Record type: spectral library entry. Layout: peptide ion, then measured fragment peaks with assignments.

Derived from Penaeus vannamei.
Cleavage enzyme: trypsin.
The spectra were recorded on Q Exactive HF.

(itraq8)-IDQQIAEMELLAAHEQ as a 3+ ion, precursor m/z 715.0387
101.071=13 "Q immonium"
102.055=14 "E immonium"
104.053=22 "M immonium"
110.072=29 "H immonium"
136.076=8
141.093=26
145.099=12
147.110=29
159.104=9
160.087=8
175.119=36
201.087=21
201.182=12
203.184=32
209.103=14
219.193=15
221.194=23
244.093=13
253.079=10
258.108=13 "y2-H2O"
261.090=18
267.109=24
280.140=12 "int(AAH)"
304.224=8
305.207=28
331.192=9
338.146=10 "int(AHE)"
339.707=12
370.196=16
390.295=12 "a1"
395.222=22
409.183=11 "int(AAHE)"
413.177=49 "y3"
418.292=100 "b1"
441.235=21
451.315=14
451.765=28
484.213=23 "y4"
487.282=15
522.266=9
531.375=14
533.321=36 "b2"
551.808=9
555.252=32 "y5"
585.410=20
661.381=25 "b3"
668.335=23 "y6"
761.445=8 "a4"
781.421=16 "y7"
789.439=77 "b4"
807.462=17
844.466=8
898.500=23
902.526=26 "b5"
910.463=11 "y8"
973.563=16 "b6"
1011.582=53
1028.593=12
1102.601=28 "b7"
1124.668=70
1141.679=8
1208.673=16
1282.765=21
1362.678=9 "b9"
Assignment confidence: secure

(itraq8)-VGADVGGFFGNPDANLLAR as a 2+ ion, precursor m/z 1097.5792
110.071=6
136.076=8
139.086=15
141.093=56
143.100=6
145.100=7
147.109=54
149.116=12
157.097=10 "int(VG)"
159.092=5
159.104=19
175.119=41 "y1"
201.180=12
203.183=41
205.190=14
213.088=5 "int(PD)"
219.192=8
221.193=24
223.200=6
246.156=7 "y2"
253.078=34
299.171=10 "int(ANL)"
304.224=17
305.205=32
323.218=5
359.239=9 "y3"
376.284=21 "a1"
398.166=10 "int(NPDA)"
403.274=7
404.274=100 "b1"
418.289=7
427.173=9
451.314=9
461.296=31 "b2"
472.327=5 "y4"
504.338=8 "a3"
511.255=5
532.331=21 "b3"
586.366=8 "y5"
646.359=5
647.242=6
647.359=75 "b4"
657.403=99 "y6"
718.432=6
746.435=14 "b5"
803.446=6 "b6"
860.465=11 "b7"
869.485=28 "y8"
979.537=9
983.522=7 "y9"
1007.528=8 "b8"
1040.545=18 "y10"
1088.554=5
1154.620=7 "b9"
1187.618=16 "y11"
1325.665=11 "b11"
1334.691=7 "y12"
1391.707=11 "y13"
1448.724=26 "y14"
1547.798=28 "y15"
1662.817=11 "y16"
1790.881=33 "y18"
1889.949=32
2048.040=7
Assignment confidence: secure

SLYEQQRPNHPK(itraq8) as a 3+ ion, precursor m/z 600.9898
110.072=32 "H immonium"
136.076=72 "Y immonium"
139.087=6
141.093=23
143.101=11
143.110=5
145.099=17
145.112=9
147.110=23
149.117=7
158.081=6
159.104=19
160.088=8
161.111=7
163.111=12
173.128=100 "a2"
175.119=16
201.123=24 "b2"
201.182=44
203.184=38
205.190=14
219.193=36
221.194=31
223.201=10
229.130=9
265.120=6 "int(YE-CO)"
274.688=31 "y2^2"
293.115=6 "int(YE)"
305.208=22
323.216=8
376.244=13
383.222=6
386.215=9
451.315=40 "y1"
457.252=20
463.280=12
513.250=6
526.818=6 "y6^2"
534.292=6
534.620=7
548.370=46 "y2"
571.298=7
585.844=7
590.842=9 "y7^2"
591.355=16
646.370=6
654.875=13 "y8^2"
710.886=6 "y9-NH3^2"
719.396=24 "y9^2"
733.404=6
800.928=29 "y10^2"
879.514=8
895.525=16
896.530=28 "y5"
897.545=11
898.503=8
963.527=6
980.541=6
1036.608=5
1037.622=11
1053.503=6
1054.633=8
1116.541=8 "b9"
1117.558=7
Assignment confidence: secure

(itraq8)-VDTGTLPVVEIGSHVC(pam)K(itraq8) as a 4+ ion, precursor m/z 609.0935
104.053=16
110.071=51 "H immonium"
130.065=12
136.075=44
141.093=21
145.099=16
147.109=23
156.077=11
156.101=15
157.097=12
158.080=18
159.091=41
159.104=12
160.087=17
163.111=12
169.133=31
175.119=42
197.128=29
199.180=31
201.182=29
203.183=26
219.192=36
221.194=33
223.201=11
227.175=12
239.093=20
253.078=25
279.133=22
293.113=15
294.689=11
299.061=19
305.207=30
323.217=17
355.069=100
404.277=22 "b1"
407.227=11
425.238=11
445.261=15
451.313=79 "y1"
460.264=12
463.275=21
519.304=17 "b2"
544.334=13
559.818=11 "y7^2"
562.344=70
574.273=22
588.368=15
601.775=13
610.793=11
624.337=13 "y8^2"
625.360=19 "y2"
673.872=28 "y9^2"
675.429=61
760.411=27 "b5-H2O"
771.932=20 "y11^2"
776.327=15
777.327=16
778.435=18
788.516=11
789.518=11
964.387=18
965.394=32
1035.426=15
1036.431=25
Assignment confidence: probable